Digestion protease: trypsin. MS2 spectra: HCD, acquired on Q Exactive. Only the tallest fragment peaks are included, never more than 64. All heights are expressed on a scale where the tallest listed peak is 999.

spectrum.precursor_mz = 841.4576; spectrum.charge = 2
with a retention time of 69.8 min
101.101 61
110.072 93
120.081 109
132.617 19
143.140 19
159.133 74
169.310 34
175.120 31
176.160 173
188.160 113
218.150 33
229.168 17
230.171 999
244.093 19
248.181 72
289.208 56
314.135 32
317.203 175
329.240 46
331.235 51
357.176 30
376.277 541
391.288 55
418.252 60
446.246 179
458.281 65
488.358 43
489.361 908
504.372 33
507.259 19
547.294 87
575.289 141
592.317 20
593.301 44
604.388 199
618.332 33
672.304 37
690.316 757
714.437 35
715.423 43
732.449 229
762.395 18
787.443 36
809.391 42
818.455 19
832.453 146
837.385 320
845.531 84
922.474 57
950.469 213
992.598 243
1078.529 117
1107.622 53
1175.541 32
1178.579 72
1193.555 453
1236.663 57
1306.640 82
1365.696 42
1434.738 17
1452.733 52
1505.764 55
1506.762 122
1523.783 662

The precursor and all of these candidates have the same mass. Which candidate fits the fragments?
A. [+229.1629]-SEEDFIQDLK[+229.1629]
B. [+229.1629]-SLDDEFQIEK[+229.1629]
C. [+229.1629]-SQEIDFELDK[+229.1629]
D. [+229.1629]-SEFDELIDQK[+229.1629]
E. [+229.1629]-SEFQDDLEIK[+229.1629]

A fits best. Matched b and y ions per candidate: 17 for A, 4 for B, 6 for C, 12 for D and 9 for E.

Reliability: secure, 99%
Peak labels: 376.277 = y1, 489.361 = y2, 604.388 = y3, 732.449 = y4, 845.531 = y5, 992.598 = y6, 1107.622 = y7, 1236.663 = y8, 317.203 = b1, 446.246 = b2, 575.289 = b3, 690.316 = b4, 837.385 = b5, 950.469 = b6, 1078.529 = b7, 1193.555 = b8, 1306.640 = b9, 714.437 = y4-H2O, 715.423 = y4-NH3, 672.304 = b4-H2O, 1175.541 = b8-H2O, 289.208 = a1, 418.252 = a2, 547.294 = a3, 809.391 = a5, 922.474 = a6, 832.453 = parent-H2O 2+, 244.093 = QD internal, 357.176 = IQD internal, 120.081 = F immonium, 230.171 = tag ion